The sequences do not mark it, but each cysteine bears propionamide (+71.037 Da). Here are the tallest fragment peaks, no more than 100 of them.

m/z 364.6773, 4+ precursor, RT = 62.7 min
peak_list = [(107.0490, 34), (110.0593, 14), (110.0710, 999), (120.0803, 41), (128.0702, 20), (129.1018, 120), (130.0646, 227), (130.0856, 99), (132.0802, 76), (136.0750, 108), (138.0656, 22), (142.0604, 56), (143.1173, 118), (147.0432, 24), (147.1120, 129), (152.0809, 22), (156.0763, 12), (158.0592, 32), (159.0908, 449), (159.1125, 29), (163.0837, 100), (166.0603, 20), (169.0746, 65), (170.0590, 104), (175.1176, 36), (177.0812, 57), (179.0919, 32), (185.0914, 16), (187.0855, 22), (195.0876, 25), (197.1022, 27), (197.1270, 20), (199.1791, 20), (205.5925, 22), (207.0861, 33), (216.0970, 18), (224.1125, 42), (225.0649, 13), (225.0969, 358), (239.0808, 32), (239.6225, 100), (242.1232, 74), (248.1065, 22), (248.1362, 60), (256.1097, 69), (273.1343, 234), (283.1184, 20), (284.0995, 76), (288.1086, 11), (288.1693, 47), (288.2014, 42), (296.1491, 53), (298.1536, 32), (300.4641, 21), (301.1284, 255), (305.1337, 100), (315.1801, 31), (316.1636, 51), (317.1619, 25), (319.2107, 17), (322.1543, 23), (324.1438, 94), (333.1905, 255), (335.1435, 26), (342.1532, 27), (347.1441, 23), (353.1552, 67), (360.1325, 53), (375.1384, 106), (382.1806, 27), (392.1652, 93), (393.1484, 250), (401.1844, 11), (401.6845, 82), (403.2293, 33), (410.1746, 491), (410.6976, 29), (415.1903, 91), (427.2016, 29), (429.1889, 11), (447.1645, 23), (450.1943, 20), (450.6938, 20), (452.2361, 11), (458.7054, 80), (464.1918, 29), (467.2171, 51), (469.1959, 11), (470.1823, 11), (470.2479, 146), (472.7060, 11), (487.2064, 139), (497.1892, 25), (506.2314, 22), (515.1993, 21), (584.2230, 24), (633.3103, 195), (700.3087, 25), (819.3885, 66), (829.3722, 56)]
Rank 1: HSQGINWYHWK
Conf.: almost certain, 99%
Next best: none close
Formula: C69H90N20O16 | Precursor mass error: -2.9 ppm | Cleavages seen: 9 of 10 | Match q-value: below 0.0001 | Source protein: Tenascin-R (TNR, Q92752)
Fragment assignments: 110.0710 -> immonium H; 129.1018 -> y1-H2O; 130.0856 -> y1-NH3; 136.0750 -> immonium Y; 147.1120 -> y1; 159.0908 -> immonium W; 177.0812 -> b3++; 197.1022 -> a2; 205.5925 -> b4++; 207.0861 -> b2-H2O; 216.0970 -> int SQ; 225.0969 -> b2; 273.1343 -> int NW-CO; 296.1491 -> int HW-CO; 301.1284 -> int NW; 315.1801 -> y2-H2O; 316.1636 -> y2-NH3; 317.1619 -> y4++; 324.1438 -> int HW; 333.1905 -> y2; 335.1435 -> b3-H2O; 353.1552 -> b3; 382.1806 -> a4; 392.1652 -> b4-H2O; 393.1484 -> b4-NH3; 401.6845 -> y5-NH3++; 410.1746 -> b4; 452.2361 -> y3-H2O; 458.7054 -> y6-NH3++; 464.1918 -> int NWY; 467.2171 -> y6++; 470.2479 -> y3; 487.2064 -> int WYH; 506.2314 -> b5-NH3; 633.3103 -> y4; 819.3885 -> y5

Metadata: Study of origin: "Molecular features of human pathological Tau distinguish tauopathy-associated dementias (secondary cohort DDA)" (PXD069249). Sample source (organism): Homo sapiens. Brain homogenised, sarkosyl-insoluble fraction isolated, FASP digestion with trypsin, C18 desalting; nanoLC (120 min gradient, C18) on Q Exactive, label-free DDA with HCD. Sample conditions: material: brain tissue, Brodmann area 39; extract: sarkosyl-insoluble fraction; clinical group: corticobasal degeneration. Protease for the digest: trypsin. Setup: Q Exactive HF, HCD.